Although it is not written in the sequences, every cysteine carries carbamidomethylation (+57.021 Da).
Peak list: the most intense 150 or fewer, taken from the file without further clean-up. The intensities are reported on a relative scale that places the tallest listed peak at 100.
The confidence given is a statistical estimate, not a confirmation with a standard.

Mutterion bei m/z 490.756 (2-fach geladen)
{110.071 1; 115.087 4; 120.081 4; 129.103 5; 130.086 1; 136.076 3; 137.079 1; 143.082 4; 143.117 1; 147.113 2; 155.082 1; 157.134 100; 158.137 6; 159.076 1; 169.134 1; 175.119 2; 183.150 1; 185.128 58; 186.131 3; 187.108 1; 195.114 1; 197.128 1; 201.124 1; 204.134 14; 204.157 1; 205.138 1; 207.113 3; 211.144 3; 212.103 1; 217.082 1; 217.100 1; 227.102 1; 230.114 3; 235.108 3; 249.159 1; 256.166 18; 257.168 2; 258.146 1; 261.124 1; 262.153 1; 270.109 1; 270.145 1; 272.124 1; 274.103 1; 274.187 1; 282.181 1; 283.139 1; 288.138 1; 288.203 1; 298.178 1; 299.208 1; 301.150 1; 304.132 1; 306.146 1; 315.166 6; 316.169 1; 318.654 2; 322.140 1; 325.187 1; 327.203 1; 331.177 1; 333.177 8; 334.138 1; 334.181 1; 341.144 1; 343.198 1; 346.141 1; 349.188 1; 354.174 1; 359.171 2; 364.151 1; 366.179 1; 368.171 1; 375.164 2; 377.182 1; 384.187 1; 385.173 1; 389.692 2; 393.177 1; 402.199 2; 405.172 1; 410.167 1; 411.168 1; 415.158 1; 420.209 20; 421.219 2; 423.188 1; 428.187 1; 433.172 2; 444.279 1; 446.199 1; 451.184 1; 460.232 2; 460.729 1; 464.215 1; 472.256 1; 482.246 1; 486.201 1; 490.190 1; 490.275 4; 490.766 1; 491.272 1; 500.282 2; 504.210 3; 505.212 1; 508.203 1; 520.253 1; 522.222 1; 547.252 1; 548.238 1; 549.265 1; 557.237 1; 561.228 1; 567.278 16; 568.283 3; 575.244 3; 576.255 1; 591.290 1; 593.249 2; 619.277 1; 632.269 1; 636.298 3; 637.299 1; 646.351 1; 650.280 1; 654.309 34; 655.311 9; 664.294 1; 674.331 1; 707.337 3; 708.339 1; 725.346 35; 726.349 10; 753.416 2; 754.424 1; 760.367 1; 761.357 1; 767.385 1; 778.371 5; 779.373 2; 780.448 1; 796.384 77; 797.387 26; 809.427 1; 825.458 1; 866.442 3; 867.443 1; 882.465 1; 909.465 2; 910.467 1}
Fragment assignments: 147.11 -> y1 +K, 204.13 -> y2 +G, 333.18 -> y3 +E, 420.21 -> y4 +S, 567.28 -> y5 +F, 654.31 -> y6 +S, 725.35 -> y7 +A, 796.38 -> y8 +A, 909.47 -> y9 +L, 185.13 -> b2 +AL, 256.17 -> b3 +A, 327.20 -> b4 +A, 129.10 -> y1-H2O, 130.09 -> y1-NH3, 187.11 -> y2-NH3, 315.17 -> y3-H2O, 402.20 -> y4-H2O, 549.27 -> y5-H2O, 636.30 -> y6-H2O, 318.65 -> y6-H2O++, 707.34 -> y7-H2O, 354.17 -> y7-H2O++, 778.37 -> y8-H2O, 389.69 -> y8-H2O++, 157.13 -> a2, 299.21 -> a4, 482.25 -> precursor-NH3++, 115.09 -> internal AA-CO, 143.08 -> internal AA, 159.08 -> internal AS, 207.11 -> internal SF-CO, 212.10 -> internal AAS-H2O, 217.08 -> internal SE, 230.11 -> internal AAS, 235.11 -> internal SF, 274.10 -> internal SEG, 306.15 -> internal ASF, 322.14 -> internal SFS, 343.20 -> internal LAAS, 346.14 -> internal FSE-H2O, 364.15 -> internal FSE, 377.18 -> internal AASF, 393.18 -> internal ASFS, 451.18 -> internal SFSE, 120.08 -> immonium F, 158.14 -> a2 M+1, 186.13 -> b2 M+1, 205.14 -> y2 M+1, 257.17 -> b3 M+1, 316.17 -> y3-H2O M+1, 334.18 -> y3 M+1, 568.28 -> y5 M+1, 637.30 -> y6-H2O M+1, 655.31 -> y6 M+1, 708.34 -> y7-H2O M+1, 726.35 -> y7 M+1, 779.37 -> y8-H2O M+1, 797.39 -> y8 M+1, 910.47 -> y9 M+1
Proposed peptides: {"ALAASFSEGK": 0.99}
Modifications: none
Formula: C43H69N11O15
Share of listed intensity explained: 86%
Cleavages seen: 9 of 9
Observed mass: 979.497 Da

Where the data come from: Recorded for this sample: run type: standard. Fragmentation was done with HCD. Source: synthetic peptides.